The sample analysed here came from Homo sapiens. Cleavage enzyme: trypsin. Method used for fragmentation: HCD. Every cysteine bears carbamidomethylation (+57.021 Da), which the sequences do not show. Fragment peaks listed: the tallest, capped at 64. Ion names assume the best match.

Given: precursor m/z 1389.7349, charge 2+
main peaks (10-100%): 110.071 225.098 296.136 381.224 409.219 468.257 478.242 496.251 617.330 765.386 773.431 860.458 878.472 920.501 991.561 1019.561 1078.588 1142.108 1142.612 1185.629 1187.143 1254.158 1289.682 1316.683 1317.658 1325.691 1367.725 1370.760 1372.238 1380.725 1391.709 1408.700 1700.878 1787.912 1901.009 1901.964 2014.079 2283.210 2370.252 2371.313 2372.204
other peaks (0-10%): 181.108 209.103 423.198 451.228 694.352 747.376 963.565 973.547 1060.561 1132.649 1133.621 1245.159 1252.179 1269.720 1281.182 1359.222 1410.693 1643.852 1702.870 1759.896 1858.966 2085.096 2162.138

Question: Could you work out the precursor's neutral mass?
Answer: 2777.455 Da. Working: subtract the proton mass 1.00728 from the m/z, then multiply by 2.

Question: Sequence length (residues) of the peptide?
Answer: Length: 26 residues.

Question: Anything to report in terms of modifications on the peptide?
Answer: Nope.

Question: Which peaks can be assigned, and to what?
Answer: 617.33 y(5) | 773.43 y(6) | 920.50 y(7) | 1019.56 y(8) | 1132.65 y(9) | 1269.72 y(10) | 1370.76 y(11) | 1643.85 y(14) | 1700.88 y(15) | 1787.91 y(16) | 1901.01 y(17) | 2014.08 y(18) | 2085.10 y(19) | 2283.21 y(21) | 1142.11 y(21)^2 | 2370.25 y(22) | 1185.63 y(22)^2 | 1254.16 y(23)^2 | 1289.68 y(24)^2 | 409.22 b(4) | 496.25 b(5) | 694.35 b(7) | 765.39 b(8) | 878.47 b(9) | 991.56 b(10) | 1078.59 b(11) | 1408.70 b(15) | 1759.90 b(18) | 1858.97 b(19) | 2162.14 b(21) | 1316.68 b(25)^2 | 1245.16 y(23)-18^2 | 478.24 b(5)-18 | 747.38 b(8)-18 | 860.46 b(9)-18 | 973.55 b(10)-18 | 381.22 a(4) | 468.26 a(5) | 963.57 a(10) | 1380.73 p-18^2 | 181.11 int. AH-28 | 209.10 int. AH | 225.10 int. HS | 296.14 int. AHS | 423.20 int. HSPT | 110.07 Imm-H | 1142.61 y(21)^2 isotope

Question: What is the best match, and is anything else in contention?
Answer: TVAHSPTALISGGTDTHLVFRPLMEK [99%]